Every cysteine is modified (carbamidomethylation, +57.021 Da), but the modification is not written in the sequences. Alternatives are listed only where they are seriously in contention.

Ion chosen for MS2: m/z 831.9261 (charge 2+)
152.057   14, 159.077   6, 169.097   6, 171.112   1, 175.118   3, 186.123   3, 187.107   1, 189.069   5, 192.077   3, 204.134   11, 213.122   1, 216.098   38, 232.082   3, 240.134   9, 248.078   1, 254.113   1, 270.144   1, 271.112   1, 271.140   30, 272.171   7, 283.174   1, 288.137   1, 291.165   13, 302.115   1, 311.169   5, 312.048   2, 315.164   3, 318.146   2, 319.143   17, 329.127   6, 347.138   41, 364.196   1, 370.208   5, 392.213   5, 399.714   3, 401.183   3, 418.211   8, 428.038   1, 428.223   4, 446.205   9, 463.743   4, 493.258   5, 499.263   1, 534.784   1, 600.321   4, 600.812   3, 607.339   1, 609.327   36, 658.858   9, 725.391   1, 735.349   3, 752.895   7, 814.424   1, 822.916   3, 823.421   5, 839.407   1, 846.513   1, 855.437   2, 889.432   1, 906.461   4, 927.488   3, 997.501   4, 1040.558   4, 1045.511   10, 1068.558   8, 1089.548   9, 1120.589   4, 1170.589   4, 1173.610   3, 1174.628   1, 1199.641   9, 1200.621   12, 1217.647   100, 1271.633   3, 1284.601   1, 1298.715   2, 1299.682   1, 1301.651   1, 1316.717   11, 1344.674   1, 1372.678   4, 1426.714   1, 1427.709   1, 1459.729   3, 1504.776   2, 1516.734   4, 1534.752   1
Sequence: SAGMVPTIRQETTSGK (prob. 0.99)
Mods: none; Molecular formula: C68H119N21O25S; Intensity explained: 69%; Measured neutral mass: 1661.838 Da
Peaks accounted for: y11+ (1217.647); b4+ (347.138); b3+ (216.098); y11++ (609.327); a4+ (319.143); y3+ (291.165); y11-NH3+ (1200.621); y12+ (1316.717); y2+ (204.134); y11-H2O+ (1199.641); y12++ (658.858); b5+ (446.205); a5+ (418.211); y14++ (752.895); b2+ (159.077); b4-H2O+ (329.127); y4+ (392.213); internal GM (189.069); y5+ (493.258); parent-NH3++ (823.421); b11+ (1170.589); y10+ (1120.589); y11-H2O++ (600.321); b13+ (1372.678); b15+ (1516.734); y8+ (906.461); parent-H2O++ (822.916); y2-H2O+ (186.123); y11-NH3++ (600.812); b12+ (1271.633); b14+ (1459.729); y12-H2O+ (1298.715); y14+ (1504.776); internal GMV (288.137); y8-NH3+ (889.432); y2-NH3+ (187.107); y12-NH3+ (1299.682); internal PTIRQE (725.391)

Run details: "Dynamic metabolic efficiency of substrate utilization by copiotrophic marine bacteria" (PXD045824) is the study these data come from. The study's record names Alteromonas macleodii and Ruegeria pomeroyi DSS-3. Recorded for this sample: strain: DSS-3; material: cells; medium: glucose + acetate. enzyme=trypsin. Run on Orbitrap Fusion.